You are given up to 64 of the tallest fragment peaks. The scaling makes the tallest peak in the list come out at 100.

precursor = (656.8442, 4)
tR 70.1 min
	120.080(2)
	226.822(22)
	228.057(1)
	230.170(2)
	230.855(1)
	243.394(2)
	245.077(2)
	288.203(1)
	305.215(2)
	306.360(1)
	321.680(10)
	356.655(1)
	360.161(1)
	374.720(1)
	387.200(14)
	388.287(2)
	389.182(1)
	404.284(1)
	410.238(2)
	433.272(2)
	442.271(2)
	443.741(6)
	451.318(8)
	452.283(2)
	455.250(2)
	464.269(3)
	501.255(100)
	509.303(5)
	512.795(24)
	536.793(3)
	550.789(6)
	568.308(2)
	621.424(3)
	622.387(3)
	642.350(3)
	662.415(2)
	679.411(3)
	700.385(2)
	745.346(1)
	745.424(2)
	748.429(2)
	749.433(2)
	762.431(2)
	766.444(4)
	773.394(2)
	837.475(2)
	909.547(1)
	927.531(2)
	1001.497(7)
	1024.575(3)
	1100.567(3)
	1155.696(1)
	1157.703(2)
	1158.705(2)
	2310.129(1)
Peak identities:
ion	m/z
y1 +K[TMTpro]	451.318
y5	927.531
y5^2+	464.269
y6 +P	1024.575
y6^2+	512.795
y9^2+ +VFE	700.385
b1 +[TMTpro]-F	452.283
b2 +G	509.303
b3 +I	622.387
b4 +G	679.411
b5 +S	766.444
b6 +A	837.475
y7-H2O^2+	568.308
b5-H2O	748.429
immonium F	120.080
intact tag	305.215
Top hit: [TMTpro]-FGIGSAGSDEVFEPPQNHK[TMTpro]
Confidence in the match: confident
Runners-up: -
Mods: a TMTpro tag on the N-terminus and a TMTpro tag on K19
Monoisotopic mass: 2623.3528 Da
Precursor error: -1.9 ppm
Intensity explained: 24%
Bonds covered: 10 of 18
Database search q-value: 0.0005
From protein: Uncharacterized protein (Bd1244, Q6MNK5)
Position in protein: 210-228
Species: Bdellovibrio bacteriovorus
Precursor neutral mass: 2623.348 Da

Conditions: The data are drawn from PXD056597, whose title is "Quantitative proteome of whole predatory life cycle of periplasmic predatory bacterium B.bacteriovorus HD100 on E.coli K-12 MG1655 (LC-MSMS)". The sample material stems from Bdellovibrio bacteriovorus HD100. Experimental condition: strain: HD100 and K-12 MG1655; material: cell pellet; genotype: wild type; medium: Ca/HEPES buffer. The proteins had been digested by trypsin. The instrument was Orbitrap Fusion Lumos.